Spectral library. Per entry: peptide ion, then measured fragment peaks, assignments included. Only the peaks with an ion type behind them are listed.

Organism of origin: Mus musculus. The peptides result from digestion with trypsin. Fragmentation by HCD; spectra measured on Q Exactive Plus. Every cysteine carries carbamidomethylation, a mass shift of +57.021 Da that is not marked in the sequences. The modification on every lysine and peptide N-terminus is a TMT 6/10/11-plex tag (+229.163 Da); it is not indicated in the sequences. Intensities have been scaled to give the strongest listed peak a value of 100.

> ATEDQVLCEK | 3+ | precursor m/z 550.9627
101.07 12 imm Q
102.06 22 imm E
133.04 13 imm C(cam)
230.17 100 whole tag
301.21 16 b1
376.27 93 y1
402.25 14 b2
487.31 12 y2-H2O
505.32 52 y2
531.30 27 b3
646.32 71 b4
665.35 72 y3
746.39 14 a5
774.38 85 b5
778.43 26 y4
873.45 23 b6
Probability: 0.99

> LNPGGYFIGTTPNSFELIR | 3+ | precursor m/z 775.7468
120.08 100 imm F
136.08 57 imm Y
175.12 23 y1
212.10 12 internal-NP
230.17 32 whole tag
299.13 5 internal-PNS
315.26 8 a1
343.25 16 b1
401.29 8 y3
457.30 33 b2
488.27 5 y8++
611.37 7 b4
668.39 51 b5
764.43 8 y6
803.46 21 a6
831.45 57 b6
878.47 9 y7
950.53 9 a7
975.52 40 y8
978.52 31 b7
1234.64 12 y11
1235.64 14 y11 isotope
Probability: 0.99

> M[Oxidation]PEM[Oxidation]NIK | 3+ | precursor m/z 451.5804
199.11 3 internal-PE-CO
227.10 8 internal-PE
230.17 53 whole tag
359.25 3 y1-NH3
376.27 100 y1
377.20 68 b1
489.36 10 y2
539.30 13 b3-CH4SO
586.38 5 y3-NH3
603.30 13 b3
603.40 9 y3
686.34 3 b4-CH4SO
800.38 4 b5-CH4SO
Probability: 0.99

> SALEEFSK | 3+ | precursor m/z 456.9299
102.06 19 imm E
120.08 100 imm F
230.17 26 whole tag
317.20 9 b1
360.24 8 a2
376.27 32 y1
388.24 39 b2
463.31 56 y2
473.33 7 a3
501.32 31 b3
602.37 7 a4
610.37 13 y3
630.36 35 b4
731.41 7 a5
759.41 17 b5
Probability: 0.99

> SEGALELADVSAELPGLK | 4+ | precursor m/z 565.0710
102.06 31 imm E
155.08 19 internal-PG
159.08 18 internal-SA
187.11 14 internal-VS
230.17 65 whole tag
243.13 11 internal-LE
288.12 21 internal-SAE
300.15 17 internal-LAD
322.22 67 y4++
376.27 54 y1
489.36 27 y2
503.27 13 b3
546.38 58 y3
574.30 65 b4
643.43 100 y4
687.38 44 b5
816.43 85 b6
1115.57 18 b9
Probability: 0.99